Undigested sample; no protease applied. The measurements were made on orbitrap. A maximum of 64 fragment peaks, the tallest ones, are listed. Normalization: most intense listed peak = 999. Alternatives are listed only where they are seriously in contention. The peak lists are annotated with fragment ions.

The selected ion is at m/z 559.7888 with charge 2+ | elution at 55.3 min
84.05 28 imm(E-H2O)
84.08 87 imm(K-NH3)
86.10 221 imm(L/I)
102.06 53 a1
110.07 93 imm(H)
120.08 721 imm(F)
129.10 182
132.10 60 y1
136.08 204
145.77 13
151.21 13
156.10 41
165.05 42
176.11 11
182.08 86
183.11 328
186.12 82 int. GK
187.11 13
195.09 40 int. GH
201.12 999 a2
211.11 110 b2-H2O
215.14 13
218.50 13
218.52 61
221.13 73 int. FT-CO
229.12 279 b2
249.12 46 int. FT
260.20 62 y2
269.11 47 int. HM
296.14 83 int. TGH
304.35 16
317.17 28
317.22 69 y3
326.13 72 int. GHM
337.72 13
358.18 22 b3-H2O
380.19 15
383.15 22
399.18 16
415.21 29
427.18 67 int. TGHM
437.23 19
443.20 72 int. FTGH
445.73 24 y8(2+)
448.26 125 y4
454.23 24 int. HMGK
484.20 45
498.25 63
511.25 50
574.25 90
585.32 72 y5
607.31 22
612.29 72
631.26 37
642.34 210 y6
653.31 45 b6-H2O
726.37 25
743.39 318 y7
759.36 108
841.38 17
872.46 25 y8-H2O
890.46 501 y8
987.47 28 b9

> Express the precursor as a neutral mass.
Using (m/z − 1.00728) × 2, the mass is 1117.563 Da.

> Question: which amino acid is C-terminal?
L/I, leucine or isoleucine.

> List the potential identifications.
EVFTGHMGKL 0.99